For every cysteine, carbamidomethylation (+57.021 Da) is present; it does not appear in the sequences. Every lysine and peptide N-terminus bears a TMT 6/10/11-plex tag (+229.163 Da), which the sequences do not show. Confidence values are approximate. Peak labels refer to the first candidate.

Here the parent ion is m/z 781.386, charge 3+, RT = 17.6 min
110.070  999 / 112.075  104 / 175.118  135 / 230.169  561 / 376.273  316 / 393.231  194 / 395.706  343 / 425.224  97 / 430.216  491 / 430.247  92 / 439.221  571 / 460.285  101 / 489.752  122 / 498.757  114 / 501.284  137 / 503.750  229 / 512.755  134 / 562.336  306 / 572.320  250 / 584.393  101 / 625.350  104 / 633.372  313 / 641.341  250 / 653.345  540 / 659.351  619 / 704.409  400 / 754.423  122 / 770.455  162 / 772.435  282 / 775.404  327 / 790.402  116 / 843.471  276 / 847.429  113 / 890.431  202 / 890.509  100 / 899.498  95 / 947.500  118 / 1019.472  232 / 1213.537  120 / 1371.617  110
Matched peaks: 175.12 y1 +R, 460.29 y4 +VVS, 775.40 y6 +WE, 890.43 y7 +D, 1019.47 y8 +E, 1371.62 y12, 430.25 b2 +AE, 501.28 b3 +A, 572.32 b4 +A, 659.35 b5 +S, 772.44 b6 +L, 843.47 b7 +A, 641.34 b5-H2O, 754.42 b6-H2O, 110.07 imm. H, 230.17 cleaved tag
Rank 1: AEAASLAQSAGHEDWEVVSR
Posterior probability: 99%
Elemental formula: C97[13C]4H157N28[15N]O35; Theoretical neutral mass: 2341.1501 Da; Order not shown by the fragments: A1-E2, S9-H12, W15-E16, V17-S19

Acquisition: Enzyme used for proteolysis: trypsin. The experiment used HCD for fragmentation.